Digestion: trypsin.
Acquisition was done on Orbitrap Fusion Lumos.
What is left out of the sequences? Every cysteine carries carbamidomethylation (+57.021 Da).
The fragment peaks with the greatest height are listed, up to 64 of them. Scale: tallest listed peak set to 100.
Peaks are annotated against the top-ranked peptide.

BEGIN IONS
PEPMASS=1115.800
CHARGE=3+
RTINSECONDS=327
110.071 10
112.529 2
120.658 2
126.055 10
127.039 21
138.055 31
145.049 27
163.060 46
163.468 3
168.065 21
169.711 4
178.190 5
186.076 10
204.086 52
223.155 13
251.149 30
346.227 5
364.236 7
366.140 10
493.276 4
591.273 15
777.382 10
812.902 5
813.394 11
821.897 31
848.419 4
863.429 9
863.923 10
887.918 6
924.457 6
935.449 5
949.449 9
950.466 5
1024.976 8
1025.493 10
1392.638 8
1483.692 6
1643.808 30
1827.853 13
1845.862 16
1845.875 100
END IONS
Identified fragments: Y1 (1845.875), ox HexNAc (204.086), ox HexNAc fragment (138.055), Y0²⁺ (821.897), b2 (251.149), ox HexNAc-2H2O (168.065), y5 (591.273), a2 (223.155), ox HexHexNAc (366.140), imm. H (110.071), ox HexNAc-H2O (186.076), y7 (777.382), y9 (949.449), y13 (1392.638), Y2²⁺ (1024.976), b3 (364.236), b3-H2O (346.227), b9-H2O (935.449), y8 (848.419), b4 (493.276)
Best match: HLLEN(HexNAc2Hex8)STASVSEAER
Assignment confidence: 90%
Other possibilities: -
Monoisotopic mass: 3344.3772 Da; Share of listed intensity explained: 61%; Measured neutral mass: 3344.378 Da; Residues whose order the peaks leave open: H1-L2, N5-S6, S9-V10, S11-R15